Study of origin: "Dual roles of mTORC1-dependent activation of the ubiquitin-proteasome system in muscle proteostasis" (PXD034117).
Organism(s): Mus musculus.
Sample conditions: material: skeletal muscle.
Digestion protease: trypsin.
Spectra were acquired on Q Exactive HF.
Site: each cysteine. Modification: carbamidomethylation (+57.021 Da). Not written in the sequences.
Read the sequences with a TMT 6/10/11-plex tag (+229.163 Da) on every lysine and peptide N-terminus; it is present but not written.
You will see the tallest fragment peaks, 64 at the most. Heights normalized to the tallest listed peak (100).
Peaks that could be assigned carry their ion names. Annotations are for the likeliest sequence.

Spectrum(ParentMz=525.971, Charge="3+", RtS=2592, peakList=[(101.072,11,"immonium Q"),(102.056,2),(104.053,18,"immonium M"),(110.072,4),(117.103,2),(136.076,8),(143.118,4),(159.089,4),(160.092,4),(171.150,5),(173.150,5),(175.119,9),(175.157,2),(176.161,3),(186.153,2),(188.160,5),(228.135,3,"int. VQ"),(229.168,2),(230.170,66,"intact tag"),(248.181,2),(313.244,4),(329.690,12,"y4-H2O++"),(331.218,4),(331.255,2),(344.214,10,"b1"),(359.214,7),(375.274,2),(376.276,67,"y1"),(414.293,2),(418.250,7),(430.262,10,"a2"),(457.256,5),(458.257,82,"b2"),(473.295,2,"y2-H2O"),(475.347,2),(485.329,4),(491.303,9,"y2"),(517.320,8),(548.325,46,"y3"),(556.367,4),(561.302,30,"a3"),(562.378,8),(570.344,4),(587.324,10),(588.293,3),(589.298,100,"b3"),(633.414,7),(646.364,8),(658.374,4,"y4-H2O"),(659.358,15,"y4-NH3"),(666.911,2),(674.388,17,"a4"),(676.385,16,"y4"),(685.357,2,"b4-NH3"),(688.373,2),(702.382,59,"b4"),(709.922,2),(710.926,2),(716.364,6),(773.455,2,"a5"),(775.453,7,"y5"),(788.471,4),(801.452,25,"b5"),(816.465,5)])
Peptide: NNMIVVQGDK
ID confidence: 99%
Calculated mass: 1574.8856 Da
Explained intensity: 78%
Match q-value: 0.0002
Protein match: Titin (Ttn, A2ASS6)
Residues: 14736-14745
Taxon: Mus musculus
Another precursor seems to contribute: STVEGIQASVK (3+), giving 418.250 -> b2 | 475.347 -> y2 | 517.320 -> b3 | 562.378 -> y3 | 633.414 -> y4 | 646.364 -> b4 | 816.465 -> b6